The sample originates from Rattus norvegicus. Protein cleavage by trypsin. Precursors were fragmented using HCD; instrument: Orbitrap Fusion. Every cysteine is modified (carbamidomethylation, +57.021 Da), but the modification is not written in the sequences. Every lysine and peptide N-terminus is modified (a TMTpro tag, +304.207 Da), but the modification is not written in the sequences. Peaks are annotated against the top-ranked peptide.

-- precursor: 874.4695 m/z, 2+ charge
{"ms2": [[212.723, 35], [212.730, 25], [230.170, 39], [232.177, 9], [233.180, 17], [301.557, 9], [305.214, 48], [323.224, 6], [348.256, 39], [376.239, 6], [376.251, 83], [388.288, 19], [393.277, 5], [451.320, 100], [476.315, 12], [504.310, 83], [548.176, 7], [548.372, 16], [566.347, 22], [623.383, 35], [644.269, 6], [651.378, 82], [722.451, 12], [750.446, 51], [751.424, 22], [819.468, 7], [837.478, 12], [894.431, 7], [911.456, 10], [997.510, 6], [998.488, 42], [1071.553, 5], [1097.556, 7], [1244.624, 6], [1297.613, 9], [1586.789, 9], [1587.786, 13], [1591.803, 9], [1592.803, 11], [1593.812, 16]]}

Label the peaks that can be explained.
451.32 -> y1 +K; 566.35 -> y2 +D; 751.42 -> y4 +GQ; 911.46 -> y5 +C; 998.49 -> y6 +S; 1097.56 -> y7 +V; 1244.62 -> y8 +F; 376.25 -> b1 +A; 504.31 -> b2 +Q; 651.38 -> b3 +F; 750.45 -> b4 +V; 837.48 -> b5 +S; 997.51 -> b6 +C; 1297.61 -> b9 +GQD; 894.43 -> y5-NH3; 819.47 -> b5-H2O; 348.26 -> a1; 476.32 -> a2; 623.38 -> a3; 722.45 -> a4; 305.21 -> cleaved tag

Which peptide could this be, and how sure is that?
- AQFVSCGQDK | 99%

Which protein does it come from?
Echinoderm microtubule-associated protein-like 2 (Eml2, Q6P6T4), residues 390 to 399.

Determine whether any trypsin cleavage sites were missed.
No site was missed.

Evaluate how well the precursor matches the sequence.
We calculate m/z 874.4683, so the error is +1.4 ppm.

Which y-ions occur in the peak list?
y1, y2, y4, y5, y6, y7 and y8.